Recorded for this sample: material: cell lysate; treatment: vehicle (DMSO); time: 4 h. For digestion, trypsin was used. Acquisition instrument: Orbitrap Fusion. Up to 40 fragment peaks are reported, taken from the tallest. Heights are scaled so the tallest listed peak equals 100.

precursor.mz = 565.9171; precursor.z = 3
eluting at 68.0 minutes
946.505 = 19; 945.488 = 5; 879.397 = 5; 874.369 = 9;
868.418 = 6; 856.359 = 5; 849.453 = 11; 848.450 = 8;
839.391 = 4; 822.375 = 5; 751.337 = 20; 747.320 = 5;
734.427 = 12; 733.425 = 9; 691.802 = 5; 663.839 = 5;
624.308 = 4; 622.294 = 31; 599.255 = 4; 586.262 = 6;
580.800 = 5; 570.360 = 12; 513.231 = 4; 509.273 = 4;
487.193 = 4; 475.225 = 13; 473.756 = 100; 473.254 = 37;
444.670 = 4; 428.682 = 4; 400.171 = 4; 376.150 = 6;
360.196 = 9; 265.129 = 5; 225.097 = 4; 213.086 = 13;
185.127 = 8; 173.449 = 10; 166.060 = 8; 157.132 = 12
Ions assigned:
225.097,b_2
360.196,y_3
400.171,b_8-18^2
428.682,b_9-18^2
475.225,y_4
487.193,b_4
586.262,b_5
622.294,y_5
751.337,y_6
822.375,y_7
856.359,b_9-18
874.369,b_9
879.397,y_8
Proposed sequence: SHFDVSGSGAEFDNAR
Match probability: 99%
Modifications: none
Molecular formula: C71H102N22O27
Explained intensity: 27%
Backbone bonds with an ion: 9 of 15
Precursor neutral mass: 1694.729 Da
Order taken from the database: S1-H2, F3-D4, S6-S8, N14-R16